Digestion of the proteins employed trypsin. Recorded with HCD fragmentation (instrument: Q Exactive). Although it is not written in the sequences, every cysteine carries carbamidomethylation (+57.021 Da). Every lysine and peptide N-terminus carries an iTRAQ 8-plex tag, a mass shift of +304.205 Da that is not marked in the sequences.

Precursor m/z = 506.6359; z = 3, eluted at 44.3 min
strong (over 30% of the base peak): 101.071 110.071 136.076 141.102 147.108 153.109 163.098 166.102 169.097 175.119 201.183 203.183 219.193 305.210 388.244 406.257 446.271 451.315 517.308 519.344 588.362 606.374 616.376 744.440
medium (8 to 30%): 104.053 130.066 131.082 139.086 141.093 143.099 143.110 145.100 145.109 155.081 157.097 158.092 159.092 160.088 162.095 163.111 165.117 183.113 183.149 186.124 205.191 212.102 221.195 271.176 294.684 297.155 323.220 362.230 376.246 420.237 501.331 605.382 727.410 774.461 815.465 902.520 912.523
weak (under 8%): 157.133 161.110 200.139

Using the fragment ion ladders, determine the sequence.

Neutral mass 1516.886 Da (precursor m/z 506.6359, 3+).

The y series goes from the C-terminus, and its starting value is water plus a proton (19.018):
y1 175.119: +156.101 = R
y ion 446.271: +271.152 = a gap, not read here
y ion 517.308: +71.037 = A
y ion 616.376: +99.068 = V
y ion 744.440: +128.064 = Q
y ion 815.465: +71.025 = A
y ion 912.523: +97.058 = P
Step from the final y ion to the whole peptide (MH+): 605.37 = a gap, not read here

Start at 1.007 (a proton) and follow the b series from the N-terminus:
b1 406.257: +405.250 = T with the terminal +304.21
b2 519.344: +113.087 = L/I
b3 606.374: +87.030 = S
b5 774.461: +168.087 = a gap, perhaps A + P
b6 902.520: +128.059 = Q

What the steps support is TLSPAQVA<271.152>R; they leave the rest open. I and L are not distinguished.

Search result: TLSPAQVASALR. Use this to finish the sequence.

SAL weighs 271.153, for the gap of 271.152.
Its calculated mass is 1516.888 Da, and the precursor gives 1516.886.

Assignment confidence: 99%
Interpreted peaks: {"y1": 175.12, "y4": 446.27, "y5": 517.31, "y6": 616.38, "y7": 744.44, "y8": 815.47, "y9": 912.52, "b1": 406.26, "b2": 519.34, "b3": 606.37, "b5": 774.46, "b6": 902.52, "y1-NH3": 158.09, "y2-NH3": 271.18, "y7-NH3": 727.41, "b2-H2O": 501.33, "b3-H2O": 588.36, "internal PAQ": 297.16, "imm. Q": 101.07, "cleaved tag": 305.21}